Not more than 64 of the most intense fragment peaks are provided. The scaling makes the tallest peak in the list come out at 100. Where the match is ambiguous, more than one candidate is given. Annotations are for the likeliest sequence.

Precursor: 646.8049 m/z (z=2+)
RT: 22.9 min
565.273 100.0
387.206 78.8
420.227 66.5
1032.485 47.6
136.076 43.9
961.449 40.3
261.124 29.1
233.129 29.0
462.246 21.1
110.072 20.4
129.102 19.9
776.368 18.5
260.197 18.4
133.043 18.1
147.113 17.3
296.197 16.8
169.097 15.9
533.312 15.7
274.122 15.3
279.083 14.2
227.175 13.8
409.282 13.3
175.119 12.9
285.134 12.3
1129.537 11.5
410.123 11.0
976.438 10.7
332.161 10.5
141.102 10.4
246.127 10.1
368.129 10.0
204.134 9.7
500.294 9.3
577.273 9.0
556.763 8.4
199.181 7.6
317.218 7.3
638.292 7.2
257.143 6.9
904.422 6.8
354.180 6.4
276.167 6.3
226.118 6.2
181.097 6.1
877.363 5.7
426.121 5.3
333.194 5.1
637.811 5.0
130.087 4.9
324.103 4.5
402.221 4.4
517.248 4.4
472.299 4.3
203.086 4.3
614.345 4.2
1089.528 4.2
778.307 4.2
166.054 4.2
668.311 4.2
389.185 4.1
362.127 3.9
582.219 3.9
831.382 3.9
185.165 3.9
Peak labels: y1 175.119, y2 276.167, y3 462.246, y4 577.273, y6 776.368, y7 904.422, y8 961.449, y9 1032.485, y10 1129.537, y10++ 565.273, b2 261.124, b3 332.161, b4 389.185, y10-NH3++ 556.763, a2 233.129, precursor-NH3++ 638.292, int(PA-CO) 141.102, int(PA) 169.097, int(PAG) 226.118, int(PAGQ) 354.180, Imm-Y 136.076
First choice: YPAGQQADWTR, 0.99
Formula: C57H81N17O18 | Mass error: +0.5 ppm | Explained intensity: 46% | From protein: Piwi (PSYICH_LOCUS14431, A0A9P0D8T4) | Protein positions: 508-518 | Precursor neutral mass: 1291.595 Da | Residues the ladder does not order: Q6-A7

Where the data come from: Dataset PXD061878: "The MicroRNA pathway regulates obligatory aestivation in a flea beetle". Species sampled: Psylliodes chrysocephalus. Experimental condition: material: whole body, adult females (pool of 4). The peptides come from proteins digested with trypsin. Fragmentation: HCD; instrument: Q Exactive.